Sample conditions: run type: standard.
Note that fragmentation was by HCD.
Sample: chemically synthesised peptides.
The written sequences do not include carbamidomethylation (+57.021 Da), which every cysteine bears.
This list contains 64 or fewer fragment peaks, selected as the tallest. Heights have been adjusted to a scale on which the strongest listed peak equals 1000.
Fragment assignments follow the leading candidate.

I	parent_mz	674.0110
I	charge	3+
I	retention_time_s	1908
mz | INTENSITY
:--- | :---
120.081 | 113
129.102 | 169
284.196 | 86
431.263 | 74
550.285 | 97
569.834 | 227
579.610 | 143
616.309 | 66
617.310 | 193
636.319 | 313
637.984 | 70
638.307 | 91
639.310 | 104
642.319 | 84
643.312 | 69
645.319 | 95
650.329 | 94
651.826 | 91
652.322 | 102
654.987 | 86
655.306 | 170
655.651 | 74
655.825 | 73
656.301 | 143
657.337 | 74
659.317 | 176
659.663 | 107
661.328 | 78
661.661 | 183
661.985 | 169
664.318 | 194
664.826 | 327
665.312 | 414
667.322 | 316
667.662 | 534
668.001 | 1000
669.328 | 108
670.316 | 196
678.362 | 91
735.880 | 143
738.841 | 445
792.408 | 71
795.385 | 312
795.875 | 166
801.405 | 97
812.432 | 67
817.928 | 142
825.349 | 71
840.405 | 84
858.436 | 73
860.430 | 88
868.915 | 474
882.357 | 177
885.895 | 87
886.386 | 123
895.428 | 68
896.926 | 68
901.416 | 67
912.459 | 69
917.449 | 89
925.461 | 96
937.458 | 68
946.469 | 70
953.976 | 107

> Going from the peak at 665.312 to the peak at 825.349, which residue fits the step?
For a gap of 160.037, the match is cysteine (C) with carbamidomethylation, with residue mass 160.031.

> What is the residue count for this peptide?
Number of residues: 19.

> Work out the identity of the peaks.
ion	m/z
p-H2O+++	668.001
y16++	868.915
y14++	738.841
y7	665.312
y18+++	636.319
y15++	795.385
b10++	569.834
y13++	670.316
y17+++	617.310
y9	882.357
y1-H2O	129.102
b13++	735.880
F immonium	120.081
y18++	953.976
y6	550.285
y17++	925.461
b12++	678.362
b3	284.196
b4	431.263
b16++	858.436
y8	825.349
b18++	937.458

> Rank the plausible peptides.
LGIFLHKSELGCDTGSTGK (99%)